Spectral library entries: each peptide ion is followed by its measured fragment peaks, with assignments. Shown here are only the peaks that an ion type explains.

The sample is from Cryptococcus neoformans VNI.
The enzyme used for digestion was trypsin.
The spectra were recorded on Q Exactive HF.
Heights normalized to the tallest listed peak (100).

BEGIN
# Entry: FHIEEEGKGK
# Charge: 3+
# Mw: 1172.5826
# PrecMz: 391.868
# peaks
    84.045 27 (imm E-H2O)
    84.081 49 (imm K-NH3)
    86.097 87 (imm L/I)
    102.055 90 (imm E)
    110.072 23 (imm H)
    120.081 68 (imm F)
    129.102 44 (y1-H2O)
    130.086 5 (y1-NH3)
    147.113 4 (y1)
    186.123 16 (y2-H2O)
    195.129 31 (y4(2+))
    204.134 27 (y2)
    215.139 18 (IE-CO internal)
    223.155 9 (HI-CO internal)
    243.133 17 (IE internal)
    250.645 5 (y5-H2O(2+))
    251.150 13 (HI internal)
    257.140 29 (a2)
    285.134 100 (b2)
    371.240 8 (y4-H2O)
    389.251 39 (y4)
    398.218 24 (b3)
    445.235 10 (y8(2+))
    500.284 11 (y5-H2O)
    509.234 8 (HIEE internal)
    513.764 9 (y9(2+))
    518.294 21 (y5)
    527.261 21 (b4)
    629.322 6 (y6-H2O)
    647.335 19 (y6)
    656.302 16 (b5)
    776.376 14 (y7)
END
Certainty: 0.99